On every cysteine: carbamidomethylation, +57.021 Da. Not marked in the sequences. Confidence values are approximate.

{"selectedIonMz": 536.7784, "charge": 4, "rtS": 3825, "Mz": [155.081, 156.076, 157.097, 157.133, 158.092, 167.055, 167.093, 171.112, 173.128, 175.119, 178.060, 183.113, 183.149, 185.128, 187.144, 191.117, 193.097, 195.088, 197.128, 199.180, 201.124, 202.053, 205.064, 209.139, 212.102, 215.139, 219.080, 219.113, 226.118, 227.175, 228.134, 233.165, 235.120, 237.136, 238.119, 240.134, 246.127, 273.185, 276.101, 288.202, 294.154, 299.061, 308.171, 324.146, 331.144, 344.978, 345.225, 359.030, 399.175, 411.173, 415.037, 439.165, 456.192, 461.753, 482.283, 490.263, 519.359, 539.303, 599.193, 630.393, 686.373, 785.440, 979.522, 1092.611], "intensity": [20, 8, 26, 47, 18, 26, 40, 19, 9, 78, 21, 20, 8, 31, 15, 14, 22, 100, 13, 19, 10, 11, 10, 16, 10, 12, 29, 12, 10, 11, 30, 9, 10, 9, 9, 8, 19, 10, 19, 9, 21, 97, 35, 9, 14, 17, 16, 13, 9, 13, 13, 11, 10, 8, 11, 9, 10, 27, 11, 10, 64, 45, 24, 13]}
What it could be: {"AM[Oxidation]GYCLGVALLGHVFGHGIR": "very high, 99%"}
Monoisotopic mass: 2143.0819 Da; Precursor mass error: +1.2 ppm; Cleavages seen: 14 of 19; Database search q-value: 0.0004; Observed mass: 2143.084 Da
Fragment matches: {"y1": 175.119, "y6": 686.373, "y7": 785.440, "y8 3+": 308.171, "GVA internal": 228.134, "b2": 219.080, "y5": 539.303, "y9": 979.522, "GHV internal": 294.154, "b2-CH4SO": 155.081, "b3": 276.101, "y1-NH3": 158.092, "y3": 345.225, "CLG internal": 331.144, "a4": 411.173, "y10": 1092.611, "b4": 439.165, "y4": 482.283, "b5": 599.193, "b3-CH4SO": 212.102, "y9 2+": 490.263, "y2": 288.202, "FGHG internal": 399.175, "y8 2+": 461.753}

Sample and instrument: Protein cleavage by trypsin. Precursors were fragmented using HCD.